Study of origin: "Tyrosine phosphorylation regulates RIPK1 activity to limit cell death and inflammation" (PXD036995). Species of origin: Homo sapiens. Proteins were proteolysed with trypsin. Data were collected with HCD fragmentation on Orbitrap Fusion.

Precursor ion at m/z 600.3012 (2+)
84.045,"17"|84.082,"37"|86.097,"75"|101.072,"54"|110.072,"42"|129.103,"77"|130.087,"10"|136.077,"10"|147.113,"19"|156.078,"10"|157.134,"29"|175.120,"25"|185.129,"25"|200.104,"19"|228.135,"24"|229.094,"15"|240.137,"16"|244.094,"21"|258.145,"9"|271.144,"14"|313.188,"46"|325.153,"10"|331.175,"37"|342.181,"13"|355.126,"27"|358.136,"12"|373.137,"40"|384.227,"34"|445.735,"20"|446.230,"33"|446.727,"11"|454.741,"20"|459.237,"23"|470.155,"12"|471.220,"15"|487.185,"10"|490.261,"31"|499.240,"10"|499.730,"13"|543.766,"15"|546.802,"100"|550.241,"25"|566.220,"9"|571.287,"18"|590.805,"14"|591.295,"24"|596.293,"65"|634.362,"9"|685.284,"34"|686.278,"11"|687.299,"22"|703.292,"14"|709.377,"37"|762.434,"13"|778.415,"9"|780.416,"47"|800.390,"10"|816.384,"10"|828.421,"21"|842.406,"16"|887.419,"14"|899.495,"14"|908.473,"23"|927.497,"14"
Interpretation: LAQALH[Oxidation]QC[Carbamidomethyl]SR
Estimated confidence: 75%
Not ruled out: something unlisted (25%)
Measured neutral mass: 1198.588 Da
Matched peaks: 84.045 imm. Q-NH3 | 86.097 imm. L/I | 101.072 imm. Q | 110.072 imm. H | 157.134 a2 | 175.120 y1 | 185.129 b2 | 271.144 internal AQA | 313.188 b3 | 384.227 b4 | 499.240 y8-H2O++ | 499.730 y8-NH3++ | 543.766 y9++ | 550.241 y4 | 591.295 precursor-H2O++ | 685.284 y5-H2O | 686.278 y5-NH3 | 703.292 y5 | 778.415 b7 | 816.384 y6 | 887.419 y7